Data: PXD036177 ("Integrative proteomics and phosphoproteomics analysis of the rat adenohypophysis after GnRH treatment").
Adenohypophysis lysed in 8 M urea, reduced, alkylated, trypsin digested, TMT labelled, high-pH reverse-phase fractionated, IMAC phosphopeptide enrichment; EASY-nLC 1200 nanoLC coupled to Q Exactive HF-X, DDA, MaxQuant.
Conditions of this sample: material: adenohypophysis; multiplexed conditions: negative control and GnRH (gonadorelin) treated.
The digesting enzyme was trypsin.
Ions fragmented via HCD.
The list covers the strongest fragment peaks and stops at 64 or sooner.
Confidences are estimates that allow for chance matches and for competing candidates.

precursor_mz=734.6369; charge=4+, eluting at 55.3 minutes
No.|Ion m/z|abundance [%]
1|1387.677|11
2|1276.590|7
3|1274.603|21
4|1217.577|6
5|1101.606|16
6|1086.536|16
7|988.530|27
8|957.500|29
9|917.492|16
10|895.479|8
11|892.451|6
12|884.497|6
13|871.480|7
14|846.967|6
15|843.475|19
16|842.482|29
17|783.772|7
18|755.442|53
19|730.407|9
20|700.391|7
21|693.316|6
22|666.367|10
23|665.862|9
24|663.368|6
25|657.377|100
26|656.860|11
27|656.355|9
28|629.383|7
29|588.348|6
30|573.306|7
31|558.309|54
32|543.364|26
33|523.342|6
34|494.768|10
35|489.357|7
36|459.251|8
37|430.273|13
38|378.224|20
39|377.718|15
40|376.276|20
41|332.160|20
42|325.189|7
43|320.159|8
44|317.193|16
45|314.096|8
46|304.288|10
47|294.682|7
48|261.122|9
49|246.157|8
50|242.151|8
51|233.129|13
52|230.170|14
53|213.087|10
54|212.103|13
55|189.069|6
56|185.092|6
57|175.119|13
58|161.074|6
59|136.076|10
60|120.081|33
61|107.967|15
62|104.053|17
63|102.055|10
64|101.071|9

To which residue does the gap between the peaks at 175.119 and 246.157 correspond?
Spacing 71.038 -> alanine (A), residue mass 71.037.

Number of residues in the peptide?
25 residues long.

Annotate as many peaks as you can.
657.377: b4
558.309: b3
755.442: y7
120.081: imm(F)
957.500: y9
842.482: y8
988.530: b7
543.364: y5
1274.603: y12
378.224: y7++
332.160: int. PYA
104.053: imm(M)
917.492: b6
317.193: y3
1101.606: b8
1086.536: y10
230.170: whole tag
175.119: y1
430.273: y4
233.129: int. PY-CO
1387.677: y13
102.055: imm(E)
213.087: int. PD
136.076: imm(Y)
101.071: imm(Q)
261.122: int. PY
320.159: int. TFA
242.151: int. LQ
246.157: y2
629.383: a4
573.306: int. PYALQ
325.189: int. QVP
1217.577: y11
185.092: int. SP
189.069: int. GM
161.074: int. GM-CO

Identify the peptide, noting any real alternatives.
[TMT6plex]-EAQVPYALQTFAIGMEDSPDLLAAR
Estimated confidence: 99%

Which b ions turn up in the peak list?
b3, b4, b6, b7 and b8.

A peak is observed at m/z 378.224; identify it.
m/z 378.224 = y7++; the last 7 residues (PDLLAAR), charge 2+.